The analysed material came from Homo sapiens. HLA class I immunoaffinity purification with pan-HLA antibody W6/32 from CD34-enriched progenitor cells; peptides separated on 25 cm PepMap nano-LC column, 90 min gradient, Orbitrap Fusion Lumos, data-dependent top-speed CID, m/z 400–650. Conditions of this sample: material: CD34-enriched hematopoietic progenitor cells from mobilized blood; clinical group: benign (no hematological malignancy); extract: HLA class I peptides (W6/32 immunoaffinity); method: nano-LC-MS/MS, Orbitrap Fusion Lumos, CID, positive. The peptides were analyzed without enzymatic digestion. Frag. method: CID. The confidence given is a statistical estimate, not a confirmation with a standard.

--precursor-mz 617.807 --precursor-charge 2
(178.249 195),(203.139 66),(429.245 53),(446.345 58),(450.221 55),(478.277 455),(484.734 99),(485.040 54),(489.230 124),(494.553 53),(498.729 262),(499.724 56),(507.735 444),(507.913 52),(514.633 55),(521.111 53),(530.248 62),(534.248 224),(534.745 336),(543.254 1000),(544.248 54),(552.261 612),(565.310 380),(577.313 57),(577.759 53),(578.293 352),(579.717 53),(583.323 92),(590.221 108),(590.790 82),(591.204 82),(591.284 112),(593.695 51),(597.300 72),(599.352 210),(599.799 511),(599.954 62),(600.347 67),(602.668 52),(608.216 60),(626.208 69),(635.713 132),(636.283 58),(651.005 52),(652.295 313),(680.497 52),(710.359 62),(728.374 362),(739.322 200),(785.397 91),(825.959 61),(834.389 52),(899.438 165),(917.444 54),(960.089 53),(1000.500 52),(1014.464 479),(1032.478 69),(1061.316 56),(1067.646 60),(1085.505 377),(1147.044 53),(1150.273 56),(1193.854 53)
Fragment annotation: 203.139 [y2 +AL], 489.230 [y5 +GND], 652.295 [y6 +Y], 739.322 [y7 +S], 583.323 [b5], 917.444 [b8 +YGN], 1032.478 [b9 +D], 552.261 [b10^2 +A], 834.389 [y8-18], 478.277 [b4-18], 565.310 [b5-18], 728.374 [b6-18], 785.397 [b7-18], 899.438 [b8-18], 450.221 [b8-18^2], 1014.464 [b9-18], 507.735 [b9-18^2], 1085.505 [b10-18], 543.254 [b10-18^2]
Possible identities:
1. EPRISYGNDAL [99%]
Modifications: none; Molecular formula: C53H83N15O19; Calculated mass: 1233.5990 Da; Share of listed intensity explained: 54%; From protein: Amyloid-beta precursor protein (APP, P05067); Position in protein: 583-593; Protein's organism: Homo sapiens